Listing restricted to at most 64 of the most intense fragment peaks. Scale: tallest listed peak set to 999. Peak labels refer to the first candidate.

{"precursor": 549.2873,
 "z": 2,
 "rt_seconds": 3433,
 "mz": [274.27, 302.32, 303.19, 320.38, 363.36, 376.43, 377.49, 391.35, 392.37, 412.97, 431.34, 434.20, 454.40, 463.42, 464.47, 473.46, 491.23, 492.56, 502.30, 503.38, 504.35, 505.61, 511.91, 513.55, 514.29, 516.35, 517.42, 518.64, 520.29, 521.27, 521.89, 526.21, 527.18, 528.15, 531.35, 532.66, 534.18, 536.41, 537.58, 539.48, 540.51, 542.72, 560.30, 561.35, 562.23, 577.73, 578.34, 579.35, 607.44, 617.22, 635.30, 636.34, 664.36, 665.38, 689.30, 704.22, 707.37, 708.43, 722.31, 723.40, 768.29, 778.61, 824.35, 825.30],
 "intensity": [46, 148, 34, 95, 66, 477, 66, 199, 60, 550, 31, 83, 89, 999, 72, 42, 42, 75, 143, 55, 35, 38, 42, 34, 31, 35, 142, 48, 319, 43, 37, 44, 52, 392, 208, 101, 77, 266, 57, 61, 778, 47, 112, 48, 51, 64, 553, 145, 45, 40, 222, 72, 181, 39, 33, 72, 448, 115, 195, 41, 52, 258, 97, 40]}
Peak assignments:
ion	m/z
b3-H2O+	302.32
b3+	320.38
y1+	376.43
y1+ 13C	377.49
b4+	391.35
b4+ 13C	392.37
y2+	463.42
y2+ 13C	464.47
b5-H2O+	502.30
b5-H2O+ 13C	503.38
b5+	520.29
b5+ 13C	521.27
p-H2O++	540.51
y3+	578.34
y3+ 13C	579.35
b6+	635.30
b6+ 13C	636.34
y4+	707.37
y4+ 13C	708.43
b7+	722.31
b7+ 13C	723.40
y5+	778.61
Plausible peptides: {"ATFAEDSK[+229.1629]": 0.99}
Precursor error: -0.3 ppm
Bonds covered: 5 of 7
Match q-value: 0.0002
Neutral mass: 1096.560 Da
Order not fixed by the main ion series: A1-F3

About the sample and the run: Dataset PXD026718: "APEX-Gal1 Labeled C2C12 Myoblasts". The sample comes from Mus musculus. enzyme=trypsin. The measurements used Orbitrap Fusion as the mass spectrometer and CID for fragmentation. Fragment tolerance: 0.5 m/z.